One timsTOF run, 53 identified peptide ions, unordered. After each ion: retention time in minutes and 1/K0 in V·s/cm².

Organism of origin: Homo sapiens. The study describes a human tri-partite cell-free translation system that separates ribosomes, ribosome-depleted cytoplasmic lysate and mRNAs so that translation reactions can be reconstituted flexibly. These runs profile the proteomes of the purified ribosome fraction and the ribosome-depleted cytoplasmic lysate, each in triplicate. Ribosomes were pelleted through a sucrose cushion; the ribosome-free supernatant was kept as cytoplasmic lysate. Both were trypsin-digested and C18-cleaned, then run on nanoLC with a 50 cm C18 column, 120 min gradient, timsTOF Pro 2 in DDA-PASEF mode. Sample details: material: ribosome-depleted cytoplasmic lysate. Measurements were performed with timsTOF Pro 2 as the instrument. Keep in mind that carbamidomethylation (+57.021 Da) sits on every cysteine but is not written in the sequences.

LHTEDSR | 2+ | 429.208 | 6.4 min | 0.770
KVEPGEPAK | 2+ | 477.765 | 9.1 min | 0.757
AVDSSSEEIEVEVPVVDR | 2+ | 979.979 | 75.5 min | 1.117
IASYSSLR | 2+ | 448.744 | 29.8 min | 0.802
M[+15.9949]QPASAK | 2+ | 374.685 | 3.7 min | 0.745
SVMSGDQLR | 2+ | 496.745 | 27.8 min | 0.821
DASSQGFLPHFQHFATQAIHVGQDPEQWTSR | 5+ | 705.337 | 88.5 min | 0.932
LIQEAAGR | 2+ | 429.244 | 17.8 min | 0.755
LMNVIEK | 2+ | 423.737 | 39.6 min | 0.786
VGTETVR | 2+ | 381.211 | 11.6 min | 0.734
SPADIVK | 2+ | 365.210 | 24.2 min | 0.714
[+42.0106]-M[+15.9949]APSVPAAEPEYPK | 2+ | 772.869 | 62.9 min | 1.094
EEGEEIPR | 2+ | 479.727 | 21.2 min | 0.793
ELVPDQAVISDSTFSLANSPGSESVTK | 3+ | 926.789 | 90.9 min | 1.010
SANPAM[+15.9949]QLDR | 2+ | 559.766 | 23.1 min | 0.854
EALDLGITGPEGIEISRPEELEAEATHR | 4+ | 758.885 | 85.9 min | 1.002
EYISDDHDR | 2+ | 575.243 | 13.1 min | 0.870
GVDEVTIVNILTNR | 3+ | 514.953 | 98.2 min | 0.807
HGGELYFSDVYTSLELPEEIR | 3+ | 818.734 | 100.4 min | 1.029
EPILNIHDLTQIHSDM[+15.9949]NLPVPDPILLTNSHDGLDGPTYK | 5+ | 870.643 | 103.6 min | 1.121
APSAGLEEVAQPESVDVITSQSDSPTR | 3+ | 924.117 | 84.5 min | 1.123
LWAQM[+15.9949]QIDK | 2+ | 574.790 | 41.5 min | 0.888
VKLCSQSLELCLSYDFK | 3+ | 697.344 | 99.4 min | 0.870
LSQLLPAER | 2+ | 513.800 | 49.2 min | 0.837
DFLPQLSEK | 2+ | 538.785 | 69.3 min | 0.850
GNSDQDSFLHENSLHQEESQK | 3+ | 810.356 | 34.5 min | 0.959
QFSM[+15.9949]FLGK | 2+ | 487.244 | 52.9 min | 0.837
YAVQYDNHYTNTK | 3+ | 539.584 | 28.6 min | 0.828
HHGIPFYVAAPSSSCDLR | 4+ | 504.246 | 59.9 min | 0.835
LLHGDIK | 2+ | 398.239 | 16.8 min | 0.794
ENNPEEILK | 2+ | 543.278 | 41.0 min | 0.885
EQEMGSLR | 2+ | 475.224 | 20.6 min | 0.797
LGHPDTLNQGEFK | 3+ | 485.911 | 34.8 min | 0.755
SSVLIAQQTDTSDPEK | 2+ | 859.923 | 41.9 min | 1.056
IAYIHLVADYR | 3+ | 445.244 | 65.2 min | 0.773
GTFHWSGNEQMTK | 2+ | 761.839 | 37.6 min | 0.999
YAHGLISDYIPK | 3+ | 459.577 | 61.6 min | 0.780
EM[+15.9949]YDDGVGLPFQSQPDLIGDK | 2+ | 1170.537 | 89.2 min | 1.242
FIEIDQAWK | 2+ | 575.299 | 73.2 min | 0.873
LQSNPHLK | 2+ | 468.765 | 11.9 min | 0.819
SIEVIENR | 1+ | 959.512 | 34.9 min | 1.181
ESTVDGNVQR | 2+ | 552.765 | 13.0 min | 0.831
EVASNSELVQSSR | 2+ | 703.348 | 26.9 min | 0.953
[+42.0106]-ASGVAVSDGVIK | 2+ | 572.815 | 63.3 min | 0.926
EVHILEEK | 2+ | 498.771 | 27.8 min | 0.857
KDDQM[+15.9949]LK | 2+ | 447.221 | 6.1 min | 0.773
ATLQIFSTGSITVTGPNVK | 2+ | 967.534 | 88.9 min | 1.151
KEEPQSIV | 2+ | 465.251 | 28.7 min | 0.773
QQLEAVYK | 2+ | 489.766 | 30.6 min | 0.818
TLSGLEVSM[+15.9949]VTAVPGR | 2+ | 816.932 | 70.3 min | 1.053
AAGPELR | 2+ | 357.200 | 17.0 min | 0.711
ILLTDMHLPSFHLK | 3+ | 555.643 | 87.7 min | 0.830
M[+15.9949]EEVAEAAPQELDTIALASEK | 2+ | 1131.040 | 81.5 min | 1.220